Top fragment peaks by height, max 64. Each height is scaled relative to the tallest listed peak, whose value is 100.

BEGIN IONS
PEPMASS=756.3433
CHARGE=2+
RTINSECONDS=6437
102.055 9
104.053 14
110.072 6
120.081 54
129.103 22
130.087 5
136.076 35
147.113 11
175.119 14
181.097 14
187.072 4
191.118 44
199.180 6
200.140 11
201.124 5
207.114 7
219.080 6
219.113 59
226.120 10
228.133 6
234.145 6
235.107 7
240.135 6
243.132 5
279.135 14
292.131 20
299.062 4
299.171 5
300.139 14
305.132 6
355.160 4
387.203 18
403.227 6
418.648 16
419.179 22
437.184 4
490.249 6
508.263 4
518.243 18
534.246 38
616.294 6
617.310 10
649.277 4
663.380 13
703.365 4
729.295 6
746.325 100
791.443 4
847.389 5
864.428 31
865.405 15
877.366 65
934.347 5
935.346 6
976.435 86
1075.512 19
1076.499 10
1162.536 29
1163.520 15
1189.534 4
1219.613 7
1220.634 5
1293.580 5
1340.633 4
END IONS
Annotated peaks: 175.119 y1 +R | 534.246 y4 +NMN | 649.277 y5 +D | 746.325 y6 +P | 877.366 y7 +M | 976.435 y8 +V | 1075.512 y9 +V | 1162.536 y10 +S | 1293.580 y11 +M | 219.113 b2 +AF | 437.184 b4 +MS | 729.295 y6-17 | 419.179 b4-18 | 518.243 b5-18 | 617.310 b6-18 | 191.118 a2 | 219.080 internal-MS | 104.053 imm. M | 120.081 imm. F
Possible identities:
1. AFMSVVMPDNMNR, very high
Mods: none | Formula: C63H102N18O19S3 | Share of listed intensity explained: 58% | Bond coverage: 9 of 12 | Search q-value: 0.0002 | Precursor neutral mass: 1510.672 Da

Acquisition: Digestion was done with trypsin. Peptides were fragmented with HCD and the spectra were recorded on Q Exactive HF.